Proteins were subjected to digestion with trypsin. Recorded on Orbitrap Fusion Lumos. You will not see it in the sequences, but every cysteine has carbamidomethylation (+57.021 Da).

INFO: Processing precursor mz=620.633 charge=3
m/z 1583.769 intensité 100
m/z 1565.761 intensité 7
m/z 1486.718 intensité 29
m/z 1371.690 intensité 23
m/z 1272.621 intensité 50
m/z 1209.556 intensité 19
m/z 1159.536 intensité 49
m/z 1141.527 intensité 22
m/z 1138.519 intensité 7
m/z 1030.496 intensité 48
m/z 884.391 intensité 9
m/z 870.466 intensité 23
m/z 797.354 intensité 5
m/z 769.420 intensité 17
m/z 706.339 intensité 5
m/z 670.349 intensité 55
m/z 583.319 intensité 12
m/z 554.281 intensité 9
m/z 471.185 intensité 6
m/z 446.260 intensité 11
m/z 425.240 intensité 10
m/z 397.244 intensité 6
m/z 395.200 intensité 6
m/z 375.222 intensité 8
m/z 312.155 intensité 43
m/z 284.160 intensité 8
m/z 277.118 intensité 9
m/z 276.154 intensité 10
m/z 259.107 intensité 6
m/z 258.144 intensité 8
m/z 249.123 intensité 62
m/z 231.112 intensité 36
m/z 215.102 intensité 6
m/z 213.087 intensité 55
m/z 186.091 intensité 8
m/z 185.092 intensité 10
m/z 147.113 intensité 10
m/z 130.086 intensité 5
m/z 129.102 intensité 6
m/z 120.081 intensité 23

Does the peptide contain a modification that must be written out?
No, there is none to report.

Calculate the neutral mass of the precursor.
1858.877 Da, found by subtracting 1.00728 from the m/z and multiplying the difference by 3.

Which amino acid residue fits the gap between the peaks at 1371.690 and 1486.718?
Subtraction gives 115.028, which matches the residue mass of aspartate (D) (115.027).

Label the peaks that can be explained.
147.113  y1
276.154  y2
375.222  y3
446.260  y4
583.319  y5
670.349  y6
769.420  y7
870.466  y8
1030.496  y9
1159.536  y10
1272.621  y11
1371.690  y12
1486.718  y13
1583.769  y14
277.118  b2
129.102  y1-18
130.086  y1-17
258.144  y2-18
1141.527  y10-18
1565.761  y14-18
259.107  b2-18
471.185  b4-18
249.123  a2
185.092  int. PD-28
213.087  int. PD
215.102  int. DV
312.155  int. PDV
395.200  int. VSHA
425.240  int. PDVL
554.281  int. PDVLE
120.081  immonium F

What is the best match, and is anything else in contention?
#1 EFPDVLECTVSHAVEK (0.99)

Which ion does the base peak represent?
m/z 1583.769 corresponds to y14, i.e. the last 14 residues (PDVLECTVSHAVEK), charge 1+.

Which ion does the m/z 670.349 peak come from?
The ion y6 accounts for m/z 670.349: the last 6 residues (SHAVEK), charge 1+.

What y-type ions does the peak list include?
y1, y2, y3, y4, y5, y6, y7, y8, y9, y10, y11, y12, y13 and y14.

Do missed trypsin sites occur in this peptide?
None.